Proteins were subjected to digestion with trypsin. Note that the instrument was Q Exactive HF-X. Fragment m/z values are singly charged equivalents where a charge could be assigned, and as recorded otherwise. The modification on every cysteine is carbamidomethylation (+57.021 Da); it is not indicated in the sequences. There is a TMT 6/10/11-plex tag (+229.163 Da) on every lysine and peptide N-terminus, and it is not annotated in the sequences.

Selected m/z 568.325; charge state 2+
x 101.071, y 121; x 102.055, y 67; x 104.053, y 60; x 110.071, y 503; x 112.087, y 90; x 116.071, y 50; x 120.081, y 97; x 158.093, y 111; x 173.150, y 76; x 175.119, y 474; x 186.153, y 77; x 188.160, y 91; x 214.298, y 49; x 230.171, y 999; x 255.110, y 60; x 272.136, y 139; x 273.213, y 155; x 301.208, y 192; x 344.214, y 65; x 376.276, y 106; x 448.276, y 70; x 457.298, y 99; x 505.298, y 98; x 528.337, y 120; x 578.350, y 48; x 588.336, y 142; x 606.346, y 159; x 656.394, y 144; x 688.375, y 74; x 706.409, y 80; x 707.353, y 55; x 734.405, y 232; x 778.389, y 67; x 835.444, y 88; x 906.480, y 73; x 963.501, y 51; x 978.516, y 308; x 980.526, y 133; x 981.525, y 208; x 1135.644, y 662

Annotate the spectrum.
  175.119 y1 +R
  688.375 y6
  835.444 y7 +F
  301.208 b1 +A
  448.276 b2 +F
  505.298 b3 +G
  606.346 b4 +T
  734.405 b5 +Q
  158.093 y1-NH3
  272.136 y2-NH3
  588.336 b4-H2O
  273.213 a1
  578.350 a4
  706.409 a5
  1135.644 p
  101.071 imm. Q
  112.087 imm. R-NH3
  120.081 imm. F
  230.171 cleaved tag

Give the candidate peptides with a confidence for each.
AFGTQINR, probability 99%

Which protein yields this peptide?
PR domain zinc finger protein 2 (PRDM2, Q13029), residues 398 to 405.

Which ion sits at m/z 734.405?
Ion: b5. m/z: 734.405. Corresponds to the first 5 residues (AFGTQ), charge 1+.